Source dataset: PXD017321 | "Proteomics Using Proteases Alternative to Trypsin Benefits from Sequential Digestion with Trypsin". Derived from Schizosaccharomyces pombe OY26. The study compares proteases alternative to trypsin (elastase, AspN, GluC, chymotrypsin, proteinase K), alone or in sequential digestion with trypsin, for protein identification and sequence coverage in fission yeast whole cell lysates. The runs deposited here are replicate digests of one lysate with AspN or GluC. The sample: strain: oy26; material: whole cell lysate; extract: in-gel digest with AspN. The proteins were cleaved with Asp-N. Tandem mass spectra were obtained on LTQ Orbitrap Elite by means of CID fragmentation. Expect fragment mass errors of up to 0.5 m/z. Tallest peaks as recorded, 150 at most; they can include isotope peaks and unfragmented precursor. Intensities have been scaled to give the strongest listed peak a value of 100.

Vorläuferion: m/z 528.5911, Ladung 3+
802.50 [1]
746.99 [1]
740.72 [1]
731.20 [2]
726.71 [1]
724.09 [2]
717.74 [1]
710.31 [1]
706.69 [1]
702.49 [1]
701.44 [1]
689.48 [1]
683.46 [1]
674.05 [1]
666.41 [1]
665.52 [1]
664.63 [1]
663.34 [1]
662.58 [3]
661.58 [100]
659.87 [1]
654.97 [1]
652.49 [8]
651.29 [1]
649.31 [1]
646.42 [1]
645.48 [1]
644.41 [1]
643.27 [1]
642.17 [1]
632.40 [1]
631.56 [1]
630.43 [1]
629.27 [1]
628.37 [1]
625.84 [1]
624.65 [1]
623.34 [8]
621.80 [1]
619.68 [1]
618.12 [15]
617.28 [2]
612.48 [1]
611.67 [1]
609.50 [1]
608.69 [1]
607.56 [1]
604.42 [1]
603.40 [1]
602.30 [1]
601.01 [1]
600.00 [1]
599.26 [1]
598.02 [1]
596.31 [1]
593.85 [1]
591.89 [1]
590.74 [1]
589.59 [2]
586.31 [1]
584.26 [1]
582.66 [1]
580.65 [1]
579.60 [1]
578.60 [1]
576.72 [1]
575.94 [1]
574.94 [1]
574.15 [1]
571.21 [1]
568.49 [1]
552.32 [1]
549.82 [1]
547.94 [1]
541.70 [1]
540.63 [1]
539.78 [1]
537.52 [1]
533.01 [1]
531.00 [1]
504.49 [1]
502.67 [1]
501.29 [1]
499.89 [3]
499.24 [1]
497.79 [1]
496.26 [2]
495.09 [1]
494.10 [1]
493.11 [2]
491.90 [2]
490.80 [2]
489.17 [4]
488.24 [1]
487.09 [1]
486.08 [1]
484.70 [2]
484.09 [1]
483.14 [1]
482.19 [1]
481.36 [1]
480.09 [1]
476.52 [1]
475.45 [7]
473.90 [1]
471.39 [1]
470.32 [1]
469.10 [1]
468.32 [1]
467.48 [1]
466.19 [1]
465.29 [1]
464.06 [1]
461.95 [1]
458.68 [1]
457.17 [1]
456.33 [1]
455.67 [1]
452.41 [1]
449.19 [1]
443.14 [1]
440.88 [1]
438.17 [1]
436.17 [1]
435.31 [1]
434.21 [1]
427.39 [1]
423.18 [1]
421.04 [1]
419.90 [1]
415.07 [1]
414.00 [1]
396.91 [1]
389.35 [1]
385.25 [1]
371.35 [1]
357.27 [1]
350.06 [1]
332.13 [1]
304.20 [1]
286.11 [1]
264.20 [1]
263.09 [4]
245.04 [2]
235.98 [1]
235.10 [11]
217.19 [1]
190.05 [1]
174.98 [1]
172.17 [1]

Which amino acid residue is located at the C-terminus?
Glutamate [E].

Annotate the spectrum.
y8²⁺: 475.45
y10²⁺: 589.59
y11²⁺: 618.12
y12²⁺: 661.58
b2: 263.09
y12-H2O²⁺: 652.49
a2: 235.10

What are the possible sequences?
DFSGVEPKKPSYTE [0.99]